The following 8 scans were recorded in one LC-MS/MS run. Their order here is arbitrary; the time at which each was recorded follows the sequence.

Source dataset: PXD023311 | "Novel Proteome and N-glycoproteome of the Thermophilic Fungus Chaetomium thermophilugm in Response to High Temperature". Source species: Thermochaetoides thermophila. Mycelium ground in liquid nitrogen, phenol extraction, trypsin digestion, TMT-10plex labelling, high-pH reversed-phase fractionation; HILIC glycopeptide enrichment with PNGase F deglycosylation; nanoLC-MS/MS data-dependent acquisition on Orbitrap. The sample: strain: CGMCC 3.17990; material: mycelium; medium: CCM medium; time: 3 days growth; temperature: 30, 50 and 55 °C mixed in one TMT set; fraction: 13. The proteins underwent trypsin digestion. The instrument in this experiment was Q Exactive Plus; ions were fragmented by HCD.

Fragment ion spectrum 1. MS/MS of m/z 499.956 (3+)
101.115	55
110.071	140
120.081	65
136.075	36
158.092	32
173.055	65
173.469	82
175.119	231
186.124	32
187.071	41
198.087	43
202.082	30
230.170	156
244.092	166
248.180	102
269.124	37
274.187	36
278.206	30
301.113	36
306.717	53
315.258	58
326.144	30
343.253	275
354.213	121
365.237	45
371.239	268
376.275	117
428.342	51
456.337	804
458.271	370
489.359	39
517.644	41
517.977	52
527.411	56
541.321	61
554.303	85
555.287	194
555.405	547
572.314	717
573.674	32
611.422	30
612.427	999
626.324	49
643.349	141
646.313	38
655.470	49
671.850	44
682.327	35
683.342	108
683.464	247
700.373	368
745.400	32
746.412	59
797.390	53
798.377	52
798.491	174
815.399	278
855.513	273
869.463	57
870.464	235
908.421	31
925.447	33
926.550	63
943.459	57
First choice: (+229.16)-LLVGADGANSPVR
Reliability: firm, 99%
Annotated peaks:
mz,ion
612.43,b4
456.34,b2
572.31,y5
555.41,b3
458.27,y4
700.37,y7
815.40,y8
343.25,b1
855.51,b7
371.24,y3
683.46,b5
175.12,y1
555.29,y5-NH3
798.49,b6
244.09,internal-GAD
230.17,cleaved tag
643.35,y6
354.21,y3-NH3
683.34,y7-NH3
554.30,y5-H2O
173.06,internal-DG
926.55,b8
315.26,a1
943.46,y10
527.41,a3
797.39,y8-H2O
798.38,y8-NH3
428.34,a2
655.47,a5
626.32,y6-NH3
187.07,internal-AD
274.19,y2
301.11,internal-GADG
925.45,y10-H2O
158.09,y1-NH3
186.12,y3++
202.08,internal-NS
tR = 20.3 min

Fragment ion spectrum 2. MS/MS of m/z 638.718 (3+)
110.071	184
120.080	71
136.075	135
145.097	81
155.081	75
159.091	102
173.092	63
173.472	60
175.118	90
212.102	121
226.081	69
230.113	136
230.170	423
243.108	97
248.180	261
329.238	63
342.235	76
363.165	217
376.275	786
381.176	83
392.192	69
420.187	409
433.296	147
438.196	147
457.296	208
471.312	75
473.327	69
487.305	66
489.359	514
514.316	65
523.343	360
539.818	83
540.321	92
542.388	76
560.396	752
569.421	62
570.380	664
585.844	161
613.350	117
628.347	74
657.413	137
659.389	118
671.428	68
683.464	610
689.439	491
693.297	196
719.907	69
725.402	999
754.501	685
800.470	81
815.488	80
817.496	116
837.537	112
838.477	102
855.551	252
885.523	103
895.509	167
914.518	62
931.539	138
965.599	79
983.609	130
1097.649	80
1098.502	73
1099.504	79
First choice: (+229.16)-VQLLATQNQEALK(+229.16)
Reliability: firm, 99%
Annotated peaks:
mz,ion
376.28,y1
560.40,y3
754.50,b5
570.38,b3
683.46,b4
489.36,y2
689.44,y4
230.17,cleaved tag
855.55,b6
457.30,b2
931.54,y6
230.11,internal-TQ
983.61,b7
212.10,internal-TQ-H2O
817.50,y5
837.54,b6-H2O
243.11,internal-QN
800.47,y5-NH3
145.10,internal-AT-CO
1097.65,b8
965.60,b7-H2O
542.39,a3
155.08,internal-AT-H2O
671.43,y4-H2O
329.24,b1
173.09,internal-AT
914.52,y6-NH3
tR = 23.5 min

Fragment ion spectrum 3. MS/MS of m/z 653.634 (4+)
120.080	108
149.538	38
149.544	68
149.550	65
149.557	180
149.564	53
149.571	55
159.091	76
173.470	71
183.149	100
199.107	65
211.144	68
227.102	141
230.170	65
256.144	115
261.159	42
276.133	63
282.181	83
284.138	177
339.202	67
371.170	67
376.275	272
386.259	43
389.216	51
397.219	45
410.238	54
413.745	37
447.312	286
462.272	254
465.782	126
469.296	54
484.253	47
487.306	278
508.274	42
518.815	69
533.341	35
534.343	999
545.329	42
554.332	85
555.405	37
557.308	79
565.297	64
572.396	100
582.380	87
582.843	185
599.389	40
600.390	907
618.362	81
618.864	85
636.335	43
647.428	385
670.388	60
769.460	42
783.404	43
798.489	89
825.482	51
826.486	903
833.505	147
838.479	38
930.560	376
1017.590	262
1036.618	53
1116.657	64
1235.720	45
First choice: (+229.16)-GVTIPEPLAGAFLVSPWLSAK(+229.16)
Reliability: firm, 99%
Annotated peaks:
mz,ion
534.34,y3
600.39,b4
826.49,b6
647.43,y4
930.56,y6
447.31,y2
487.31,b3
376.28,y1
1017.59,y7
284.14,internal-PW
833.51,y5
227.10,internal-PE
465.78,y6++
256.14,internal-PW-CO
120.08,immonium F
183.15,internal-IP-CO
572.40,a4
798.49,a6
582.38,b4-H2O
282.18,internal-PLA
557.31,internal-PLAGAF
159.09,immonium W
211.14,internal-IP
371.17,internal-SPW
339.20,internal-PLAG
199.11,internal-PE-CO
230.17,cleaved tag
1116.66,y8
565.30,internal-PEPLAG
276.13,internal-GAF
410.24,internal-PLAGA
469.30,b3-H2O
1036.62,b8
389.22,internal-GAFL
484.25,internal-SPWL
1235.72,b11
386.26,b2
508.27,internal-PEPLA
261.16,internal-FL
tR = 36.7 min

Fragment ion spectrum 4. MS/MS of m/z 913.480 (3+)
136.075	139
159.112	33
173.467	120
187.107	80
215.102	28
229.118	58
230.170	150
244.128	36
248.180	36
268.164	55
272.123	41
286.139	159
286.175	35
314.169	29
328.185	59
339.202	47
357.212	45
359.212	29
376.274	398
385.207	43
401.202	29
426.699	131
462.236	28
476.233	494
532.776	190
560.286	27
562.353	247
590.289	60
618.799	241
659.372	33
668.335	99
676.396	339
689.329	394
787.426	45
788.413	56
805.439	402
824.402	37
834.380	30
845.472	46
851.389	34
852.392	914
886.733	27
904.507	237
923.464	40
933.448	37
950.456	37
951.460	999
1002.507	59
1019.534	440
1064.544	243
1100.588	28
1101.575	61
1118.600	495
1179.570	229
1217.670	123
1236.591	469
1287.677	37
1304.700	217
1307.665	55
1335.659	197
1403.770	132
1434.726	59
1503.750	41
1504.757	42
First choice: (+229.16)-ESGGEYVLDGVVSVVDVENWK(+229.16)
Reliability: firm, 99%
Annotated peaks:
mz,ion
951.46,b7
852.39,b6
1118.60,y7
1236.59,b10
1019.53,y6
805.44,y4
376.27,y1
689.33,b5
676.40,y3
562.35,y2
1064.54,b8
904.51,y5
1179.57,b9
1304.70,y9
1335.66,b11
286.14,internal-LDG
230.17,cleaved tag
136.08,immonium Y
1403.77,y10
1217.67,y8
187.11,internal-VS
1101.58,y7-NH3
1434.73,b12
328.19,internal-VLD
1002.51,y6-NH3
229.12,internal-LD
788.41,y4-NH3
268.16,internal-VVS-H2O
1307.67,a11
787.43,y4-H2O
385.21,internal-VLDG
1504.76,b13-H2O isotope
1503.75,b13-H2O
272.12,internal-DGV
923.46,a7
1287.68,y9-NH3
824.40,a6
933.45,b7-H2O
286.18,internal-VVS
159.11,internal-VS-CO
659.37,y3-NH3
834.38,b6-H2O
359.21,b1
314.17,internal-VVD
401.20,internal-SVVD
215.10,internal-VD
1100.59,y7-H2O
560.29,b4
tR = 34.9 min

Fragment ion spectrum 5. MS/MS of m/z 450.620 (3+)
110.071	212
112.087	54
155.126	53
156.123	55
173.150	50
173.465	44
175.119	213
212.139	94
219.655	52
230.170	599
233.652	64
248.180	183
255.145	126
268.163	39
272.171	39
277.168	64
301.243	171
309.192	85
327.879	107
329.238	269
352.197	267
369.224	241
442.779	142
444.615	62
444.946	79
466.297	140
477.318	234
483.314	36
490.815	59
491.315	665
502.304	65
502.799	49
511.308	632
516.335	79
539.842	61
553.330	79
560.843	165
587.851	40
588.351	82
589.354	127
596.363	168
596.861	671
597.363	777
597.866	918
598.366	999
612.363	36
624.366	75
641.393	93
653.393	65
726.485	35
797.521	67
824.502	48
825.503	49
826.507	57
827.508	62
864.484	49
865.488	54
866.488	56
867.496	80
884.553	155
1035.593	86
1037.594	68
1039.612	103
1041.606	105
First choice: (+229.16)-VHSAK(+229.16)PPR
Reliability: firm, 99%
Annotated peaks:
mz,ion
491.32,b5++
511.31,y7++
230.17,cleaved tag
329.24,b1
352.20,y3-NH3
369.22,y3
175.12,y1
110.07,immonium H
301.24,a1
884.55,y6
442.78,y6++
466.30,b2
255.15,y2-NH3
516.34,internal-SAK(+229.16)
444.95,parent-NH3+++
553.33,b3
624.37,b4
797.52,y5
653.39,internal-HSAK(+229.16)
502.30,y7-H2O++
233.65,b2++
277.17,b3++
444.62,parent-H2O+++
539.84,b6++
112.09,immonium R-NH3
502.80,y7-NH3++
268.16,b3-H2O++
272.17,y2
726.49,y4
tR = 6.2 min

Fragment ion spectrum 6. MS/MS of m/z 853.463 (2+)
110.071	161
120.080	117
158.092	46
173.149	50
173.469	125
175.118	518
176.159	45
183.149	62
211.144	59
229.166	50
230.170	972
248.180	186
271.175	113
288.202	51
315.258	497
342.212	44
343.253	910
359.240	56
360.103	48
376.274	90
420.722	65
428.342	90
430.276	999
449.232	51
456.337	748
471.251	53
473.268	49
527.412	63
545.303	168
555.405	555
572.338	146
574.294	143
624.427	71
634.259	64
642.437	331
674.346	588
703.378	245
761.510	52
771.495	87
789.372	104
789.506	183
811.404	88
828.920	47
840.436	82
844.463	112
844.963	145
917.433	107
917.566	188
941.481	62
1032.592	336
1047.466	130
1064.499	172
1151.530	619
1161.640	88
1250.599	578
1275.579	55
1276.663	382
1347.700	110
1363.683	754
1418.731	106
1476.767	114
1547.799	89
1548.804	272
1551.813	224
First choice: (+229.16)-IIVSFQDEDAAIR
Reliability: good, 90%
Annotated peaks:
mz,ion
430.28,y4
230.17,cleaved tag
343.25,b1
1363.68,y12
456.34,b2
1151.53,y10
674.35,y6
1250.60,y11
555.41,b3
175.12,y1
315.26,a1
1276.66,b9
1032.59,b7
642.44,b4
917.57,b6
789.51,b5
1064.50,y9
545.30,y5
844.96,parent-NH3++
1047.47,y9-NH3
120.08,immonium F
271.18,y2-NH3
844.46,parent-H2O++
1347.70,b10
917.43,y8
1418.73,b11
789.37,y7
428.34,a2
1161.64,b8
771.50,b5-H2O
624.43,b4-H2O
527.41,a3
359.24,y3
761.51,a5
288.20,y2
360.10,internal-DED
158.09,y1-NH3
342.21,y3-NH3
tR = 27.7 min

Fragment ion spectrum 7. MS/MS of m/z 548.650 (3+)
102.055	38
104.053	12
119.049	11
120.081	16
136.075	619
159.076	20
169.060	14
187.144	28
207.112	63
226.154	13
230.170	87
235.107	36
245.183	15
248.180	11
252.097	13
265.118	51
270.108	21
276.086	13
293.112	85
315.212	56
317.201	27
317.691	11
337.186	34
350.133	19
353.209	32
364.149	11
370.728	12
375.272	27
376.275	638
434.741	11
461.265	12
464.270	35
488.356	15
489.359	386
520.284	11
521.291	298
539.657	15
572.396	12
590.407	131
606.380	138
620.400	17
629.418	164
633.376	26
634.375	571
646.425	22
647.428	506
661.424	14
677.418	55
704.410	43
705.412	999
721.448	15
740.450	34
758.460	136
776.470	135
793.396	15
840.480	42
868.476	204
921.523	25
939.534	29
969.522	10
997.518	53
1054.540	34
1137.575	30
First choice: (+229.16)-SFGIAYEGTLK(+229.16)
Reliability: firm, 99%
Annotated peaks:
mz,ion
705.41,b5
376.28,y1
136.08,immonium Y
634.38,b4
647.43,y4
489.36,y2
521.29,b3
868.48,b6
629.42,y4-H2O
606.38,a4
758.46,y5-H2O
776.47,y5
590.41,y3
230.17,cleaved tag
293.11,internal-YE
207.11,internal-AY-CO
315.21,y4-H2O++
677.42,a5
997.52,b7
265.12,internal-YE-CO
840.48,a6
102.06,immonium E
235.11,internal-AY
464.27,b2
1054.54,b8
1137.58,b9-H2O
939.53,y6
317.20,b1
921.52,y6-H2O
159.08,internal-GT
350.13,internal-YEG
120.08,immonium F
245.18,y2++
572.40,y3-H2O
461.27,y6-H2O++
364.15,internal-AYE
969.52,a7
tR = 25.6 min

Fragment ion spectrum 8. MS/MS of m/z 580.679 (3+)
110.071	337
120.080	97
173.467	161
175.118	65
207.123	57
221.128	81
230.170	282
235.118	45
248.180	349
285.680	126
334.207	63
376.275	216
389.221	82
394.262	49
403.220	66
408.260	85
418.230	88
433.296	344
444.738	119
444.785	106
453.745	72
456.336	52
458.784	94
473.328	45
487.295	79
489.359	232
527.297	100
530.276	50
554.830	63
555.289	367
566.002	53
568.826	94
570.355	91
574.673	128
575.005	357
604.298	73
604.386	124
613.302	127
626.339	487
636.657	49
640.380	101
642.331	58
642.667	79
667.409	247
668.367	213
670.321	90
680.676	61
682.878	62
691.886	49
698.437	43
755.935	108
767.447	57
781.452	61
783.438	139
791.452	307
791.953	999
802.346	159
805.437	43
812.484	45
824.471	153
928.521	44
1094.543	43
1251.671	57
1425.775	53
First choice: (+229.16)-K(+229.16)NNTGYDLK(+229.16)
Reliability: firm, 99%
Annotated peaks:
mz,ion
626.34,b7++
575.01,parent-NH3+++
230.17,cleaved tag
489.36,y2
376.28,y1
824.47,y5
574.67,parent-H2O+++
604.39,y3
568.83,b6++
458.78,b4++
408.26,b3++
487.30,b5++
682.88,b8++
1251.67,b7
767.45,y4
tR = 13.6 min